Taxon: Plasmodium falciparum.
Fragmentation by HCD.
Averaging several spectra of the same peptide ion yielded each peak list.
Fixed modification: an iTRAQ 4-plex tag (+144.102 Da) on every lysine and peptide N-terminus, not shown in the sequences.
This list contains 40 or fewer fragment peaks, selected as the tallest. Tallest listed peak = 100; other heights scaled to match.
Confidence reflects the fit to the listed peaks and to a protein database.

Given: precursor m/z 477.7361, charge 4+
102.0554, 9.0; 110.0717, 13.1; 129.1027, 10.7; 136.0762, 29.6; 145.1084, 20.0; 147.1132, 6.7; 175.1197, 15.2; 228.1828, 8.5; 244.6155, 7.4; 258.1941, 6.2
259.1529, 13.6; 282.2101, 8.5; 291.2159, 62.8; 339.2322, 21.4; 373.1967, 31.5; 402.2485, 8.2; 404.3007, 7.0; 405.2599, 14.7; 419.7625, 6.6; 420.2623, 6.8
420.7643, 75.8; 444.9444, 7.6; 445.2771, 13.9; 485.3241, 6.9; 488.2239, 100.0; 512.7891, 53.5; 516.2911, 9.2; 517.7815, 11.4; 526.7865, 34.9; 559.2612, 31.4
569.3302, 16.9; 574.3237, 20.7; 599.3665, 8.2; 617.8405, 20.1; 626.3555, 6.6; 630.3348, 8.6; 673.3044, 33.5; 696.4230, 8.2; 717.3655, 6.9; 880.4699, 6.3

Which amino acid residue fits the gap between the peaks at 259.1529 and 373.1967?
The gap is 114.0438, which matches asparagine (N), residue mass 114.0429.

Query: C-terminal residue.
Lysine [K].

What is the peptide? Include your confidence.
NNDANIS[Phospho]DYNKK
Estimated probability: 99%

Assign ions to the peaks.
b3 at 488.2239 | y4(2+) at 420.7643 | y1 at 291.2159 | y6-H3PO4(2+) at 512.7891 | b5 at 673.3044 | b2 at 373.1967 | b4 at 559.2612 | immonium Y at 136.0762 | y3(2+) at 339.2322 | tag ion at 145.1084 | y7-H3PO4(2+) at 569.3302 | b1 at 259.1529 | y2(2+) at 282.2101 | y8-H3PO4(2+) at 626.3555

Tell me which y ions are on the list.
y1, y2, y3 and y4.